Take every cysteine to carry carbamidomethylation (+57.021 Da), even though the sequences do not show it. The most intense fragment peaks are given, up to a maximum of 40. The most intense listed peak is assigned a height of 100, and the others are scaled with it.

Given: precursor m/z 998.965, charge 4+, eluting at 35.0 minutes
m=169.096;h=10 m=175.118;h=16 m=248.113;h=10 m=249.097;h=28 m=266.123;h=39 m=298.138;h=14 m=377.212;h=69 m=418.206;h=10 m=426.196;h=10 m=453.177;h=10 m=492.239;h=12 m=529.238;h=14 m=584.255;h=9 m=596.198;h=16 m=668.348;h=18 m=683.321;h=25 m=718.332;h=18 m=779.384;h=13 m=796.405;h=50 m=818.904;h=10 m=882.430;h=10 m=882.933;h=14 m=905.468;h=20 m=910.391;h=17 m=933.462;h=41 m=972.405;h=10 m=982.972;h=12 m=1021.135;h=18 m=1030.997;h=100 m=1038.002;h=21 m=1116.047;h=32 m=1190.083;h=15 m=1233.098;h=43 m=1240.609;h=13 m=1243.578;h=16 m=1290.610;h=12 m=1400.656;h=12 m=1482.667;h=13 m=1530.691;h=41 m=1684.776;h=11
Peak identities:
int PA: 169.10
y(1): 175.12
b(2)-H2O: 248.11
b(2)-NH3: 249.10
b(2): 266.12
int PAE: 298.14
y(3): 377.21
int GFNV: 418.21
int PAEQ: 426.20
y(4): 492.24
b(5): 584.26
int PM[+31.9898]GYD: 596.20
b(6): 683.32
y(6): 718.33
b(7)-NH3: 779.38
b(7): 796.41
y(15)²⁺: 882.43
y(15)²⁺ M+1: 882.93
a(8): 905.47
b(16)²⁺: 910.39
b(8): 933.46
y(18)²⁺: 1031.00
y(20)²⁺: 1116.05
y(22)²⁺: 1233.10
y(23)²⁺: 1290.61
y(25)²⁺: 1400.66
y(27)²⁺: 1530.69
Matches:
  HQGFNVLHPM[+31.9898]GYDSFGLPAEQYAIQTGQRPEDTTR (0.40)

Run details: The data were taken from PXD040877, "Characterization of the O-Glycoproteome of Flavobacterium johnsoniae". The origin of the sample is Flavobacterium johnsoniae UW101. Sample conditions: strain: UW101; material: soluble fraction; extract: SDS-PAGE gel bands, trypsin digest. Proteolysis was carried out with trypsin. Run on Orbitrap Fusion Lumos.